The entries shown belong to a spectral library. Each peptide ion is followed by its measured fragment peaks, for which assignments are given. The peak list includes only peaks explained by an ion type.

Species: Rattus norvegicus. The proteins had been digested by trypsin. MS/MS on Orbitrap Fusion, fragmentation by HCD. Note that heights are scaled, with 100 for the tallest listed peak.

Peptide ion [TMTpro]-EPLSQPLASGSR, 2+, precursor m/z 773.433
BEGIN PEAKS
158.092 | 5 = y1-17,
175.119 | 17 = y1,
183.149 | 15 = internal-PL-28,
211.144 | 11 = internal-PL,
216.098 | 2 = internal-SQ,
282.181 | 5 = internal-PLA,
298.176 | 5 = internal-PLS,
302.146 | 4 = y3-17,
305.214 | 22 = intact tag,
319.172 | 4 = y3,
369.213 | 4 = internal-PLAS,
389.178 | 5 = y4-17,
406.204 | 8 = y4,
406.262 | 25 = a1,
408.224 | 5 = y8^2+,
426.235 | 8 = internal-PLSQ,
434.257 | 98 = b1,
460.215 | 4 = y5-17,
477.242 | 6 = y5,
531.309 | 4 = b2,
616.399 | 4 = a3,
636.371 | 3 = internal-PLSQPL,
644.394 | 10 = b3,
670.352 | 10 = y7-17,
687.378 | 22 = y7,
713.414 | 5 = b4-18,
731.425 | 7 = b4,
764.425 | 5 = p-18^2+,
798.409 | 2 = y8-17,
815.436 | 6 = y8,
831.489 | 4 = a5,
841.474 | 7 = b5-18,
859.484 | 16 = b5,
902.468 | 13 = y9,
1015.555 | 4 = y10,
1069.621 | 3 = b7,
1094.594 | 5 = y11-18,
1095.581 | 7 = y11-17,
1112.605 | 100 = y11
END PEAKS
Assignment confidence: 99%

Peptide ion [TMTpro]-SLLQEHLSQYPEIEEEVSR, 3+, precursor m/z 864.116
BEGIN PEAKS
136.076 | 22 = Imm-Y,
158.092 | 16 = y1-17,
175.119 | 45 = y1,
305.214 | 57 = intact tag,
361.219 | 24 = y3,
392.247 | 24 = b1,
490.262 | 17 = y4,
505.330 | 34 = b2,
506.791 | 81 = b6^2+,
507.292 | 89 = b6^2+ isotope,
563.333 | 23 = b7^2+,
597.844 | 17 = b8-18^2+,
598.345 | 20 = b8-18^2+ isotope,
606.849 | 32 = b8^2+,
618.414 | 68 = b3,
661.872 | 16 = b9-18^2+,
670.879 | 22 = b9^2+,
671.380 | 27 = b9^2+ isotope,
746.473 | 33 = b4,
875.516 | 100 = b5,
1087.526 | 65 = y9,
1088.528 | 84 = y9 isotope,
1250.585 | 19 = y10,
1465.679 | 20 = y12
END PEAKS
Assignment confidence: 99%